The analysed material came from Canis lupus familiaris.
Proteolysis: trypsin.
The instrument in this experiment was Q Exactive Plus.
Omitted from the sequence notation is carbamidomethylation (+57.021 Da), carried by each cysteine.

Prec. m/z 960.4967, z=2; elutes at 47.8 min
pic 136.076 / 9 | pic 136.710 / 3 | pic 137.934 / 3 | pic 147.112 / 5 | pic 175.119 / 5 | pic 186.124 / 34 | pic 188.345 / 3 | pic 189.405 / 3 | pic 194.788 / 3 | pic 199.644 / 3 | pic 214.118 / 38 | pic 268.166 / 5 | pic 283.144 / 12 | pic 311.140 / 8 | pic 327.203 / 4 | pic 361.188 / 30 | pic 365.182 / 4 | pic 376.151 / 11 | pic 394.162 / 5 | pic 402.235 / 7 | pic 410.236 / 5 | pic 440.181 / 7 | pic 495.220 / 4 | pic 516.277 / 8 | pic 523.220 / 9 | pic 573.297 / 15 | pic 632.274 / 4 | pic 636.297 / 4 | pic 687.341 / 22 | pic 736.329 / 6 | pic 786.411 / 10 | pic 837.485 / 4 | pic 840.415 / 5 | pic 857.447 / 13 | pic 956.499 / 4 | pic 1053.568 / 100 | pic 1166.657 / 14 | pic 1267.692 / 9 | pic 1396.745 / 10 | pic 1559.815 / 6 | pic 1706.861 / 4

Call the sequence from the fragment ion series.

Precursor: m/z 960.4967; charge: 2+; neutral mass: 1918.979 Da.

Here is the y series, read from the C-terminus and starting from water plus a proton (19.018):
y1 147.112: +128.094 = K
y 402.235: +255.123 = an open gap
y 516.277: +114.042 = N
y 573.297: +57.020 = G
y 687.341: +114.044 = N
y 786.411: +99.070 = V
y 857.447: +71.036 = A
y 1053.568: +196.121 = maybe P + V; order not shown
y 1166.657: +113.089 = L/I
y 1267.692: +101.035 = T
y 1396.745: +129.053 = E
y 1559.815: +163.070 = Y
Subtract the last y ion from the whole peptide (MH+): 360.17 = an open gap

With a proton (1.007) as the starting point, the b ladder from the N-terminus reads:
b2 214.118: +213.111 = maybe G + R, or N + V; order not shown
b3 361.188: +147.070 = F

Sequence with mass gaps: <213.111>FYETL<196.121>AVNGN<255.123>K. Leu and Ile weigh the same, so both are written L.

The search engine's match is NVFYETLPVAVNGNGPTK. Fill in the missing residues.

NV weighs 213.111, for the gap of 213.111.
PV weighs 196.121, for the gap of 196.121.
GPT weighs 255.122, for the gap of 255.123.
Peptide mass: 1918.979 Da (calculated).

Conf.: near certain
Interpreted peaks:
y1	147.112
y4	402.235
y5	516.277
y6	573.297
y7	687.341
y8	786.411
y9	857.447
y11	1053.568
y12	1166.657
y13	1267.692
y14	1396.745
y15	1559.815
y16	1706.861
b2	214.118
b3	361.188
y3-H2O	327.203
y9-NH3	840.415
b6-H2O	736.329
a2	186.124
PVA internal	268.166
FY-CO internal	283.144
FY internal	311.140
YET-H2O internal	376.151
YET internal	394.162
FYE internal	440.181
Imm-Y	136.076